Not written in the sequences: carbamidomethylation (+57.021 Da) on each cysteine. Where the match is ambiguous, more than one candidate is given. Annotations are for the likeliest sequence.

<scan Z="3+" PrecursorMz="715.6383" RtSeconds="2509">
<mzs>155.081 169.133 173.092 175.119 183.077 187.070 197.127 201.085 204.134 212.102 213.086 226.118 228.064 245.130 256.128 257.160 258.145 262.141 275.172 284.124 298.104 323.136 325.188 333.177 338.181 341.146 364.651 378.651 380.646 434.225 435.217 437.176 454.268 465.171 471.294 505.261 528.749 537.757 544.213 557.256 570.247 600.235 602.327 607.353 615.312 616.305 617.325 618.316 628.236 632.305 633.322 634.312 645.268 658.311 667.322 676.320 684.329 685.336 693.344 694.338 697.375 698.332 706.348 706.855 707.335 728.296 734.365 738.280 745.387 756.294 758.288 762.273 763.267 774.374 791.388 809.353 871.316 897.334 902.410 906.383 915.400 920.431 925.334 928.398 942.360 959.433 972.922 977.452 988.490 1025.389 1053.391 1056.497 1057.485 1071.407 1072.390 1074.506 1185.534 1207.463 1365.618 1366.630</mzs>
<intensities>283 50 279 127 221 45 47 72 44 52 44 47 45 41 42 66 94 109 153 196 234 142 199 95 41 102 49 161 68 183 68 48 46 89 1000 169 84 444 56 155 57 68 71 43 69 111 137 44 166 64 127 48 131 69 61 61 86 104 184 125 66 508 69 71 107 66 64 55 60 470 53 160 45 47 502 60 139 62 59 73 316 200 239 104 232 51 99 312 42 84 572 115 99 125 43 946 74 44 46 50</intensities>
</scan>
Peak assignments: 155.081 [internal PG], 173.092 [a2], 183.077 [b2-H2O], 187.070 [internal AD], 201.085 [b2], 213.086 [internal DP], 226.118 [internal QP], 262.141 [y2], 284.124 [internal ADP], 298.104 [b3-H2O], 333.177 [y3], 341.146 [internal PGEG], 434.225 [y4], 465.171 [internal PDDH], 505.261 [y5], 528.749 [y11-H2O 2+], 537.757 [y11 2+], 544.213 [internal DHYQ], 615.312 [y6-H2O], 628.236 [internal PDDHY], 633.322 [y6], 734.365 [y7], 756.294 [internal PDDHYQ], 762.273 [b7-H2O], 791.388 [y8], 809.353 [y15 2+], 915.400 [y17 2+], 920.431 [y9], 925.334 [b8-H2O], 972.922 [y18 2+], 977.452 [y10], 1053.391 [b9-H2O], 1056.497 [y11-H2O], 1057.485 [y11-NH3], 1071.407 [b9], 1074.506 [y11], 1185.534 [y12-NH3], 1207.463 [b11-H2O], 1365.618 [y13], 1366.630 [y13 M+1]
Sequence: EADPDDHYQPGEGTQATADK
Estimated probability: 0.99
PTMs: none
Chemical formula: C88H129N25O38
Calculated monoisotopic mass: 2143.8930 Da
Bonds covered: 14 of 19
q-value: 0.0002
Source protein: Inositol 1,4,5-trisphosphate-gated calcium channel ITPR1 (ITPR1, Q14643)
Position in protein: 1941-1960
Organism: Homo sapiens
Precursor neutral mass: 2143.893 Da

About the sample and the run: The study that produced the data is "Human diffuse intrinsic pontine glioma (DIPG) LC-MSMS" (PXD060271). Sample species: Homo sapiens. Enzyme used for proteolysis: trypsin. Setup: Q Exactive HF, HCD.